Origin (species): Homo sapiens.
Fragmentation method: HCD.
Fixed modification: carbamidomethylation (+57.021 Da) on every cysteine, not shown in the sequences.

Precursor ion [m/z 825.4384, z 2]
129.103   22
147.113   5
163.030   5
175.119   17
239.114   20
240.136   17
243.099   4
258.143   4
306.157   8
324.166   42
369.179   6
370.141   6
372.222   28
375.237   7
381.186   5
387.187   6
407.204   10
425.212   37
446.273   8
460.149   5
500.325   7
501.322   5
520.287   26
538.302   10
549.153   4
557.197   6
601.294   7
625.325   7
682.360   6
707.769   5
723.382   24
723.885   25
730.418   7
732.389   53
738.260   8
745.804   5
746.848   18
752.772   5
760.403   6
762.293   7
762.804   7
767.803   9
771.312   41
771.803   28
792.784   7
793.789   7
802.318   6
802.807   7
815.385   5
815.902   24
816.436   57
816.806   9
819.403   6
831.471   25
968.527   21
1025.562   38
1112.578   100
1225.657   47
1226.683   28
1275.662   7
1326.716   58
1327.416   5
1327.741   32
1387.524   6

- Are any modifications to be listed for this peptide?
  No modifications to list.

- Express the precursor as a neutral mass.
  1648.862 Da, where the mass equals 2 times (m/z − 1.00728).

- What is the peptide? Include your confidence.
  SVHTLSGHTNAVATVR
P(correct): 99%

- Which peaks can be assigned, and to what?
  1112.578 = y(11), 1326.716 = y(13), 816.436 = precursor-H2O++, 732.389 = y(14)++, 1225.657 = y(12), 324.166 = b(3), 1025.562 = y(10), 425.212 = b(4), 520.287 = b(5)-H2O, 723.885 = y(14)-NH3++, 831.471 = y(8), 723.382 = y(14)-H2O++, 968.527 = y(9), 239.114 = internal HT, 240.136 = internal LSG-H2O, 175.119 = y(1), 407.204 = b(4)-H2O, 538.302 = b(5), 446.273 = y(4), 306.157 = b(3)-H2O, 730.418 = y(7), 1275.662 = b(13), 375.237 = y(3), 625.325 = b(6), 682.360 = b(7), 819.403 = b(8), 258.143 = internal LSG

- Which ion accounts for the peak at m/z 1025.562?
  The ion y(10) accounts for m/z 1025.562: the last 10 residues (GHTNAVATVR), charge 1+.

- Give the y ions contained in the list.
  y1, y3, y4, y7, y8, y9, y10, y11, y12, y13 and y14.

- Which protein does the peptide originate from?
  Pleiotropic regulator 1 (PLRG1, O43660), residues 322 to 337.

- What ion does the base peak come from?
  At m/z 1112.578: y(11), corresponding to the last 11 residues (SGHTNAVATVR), charge 1+.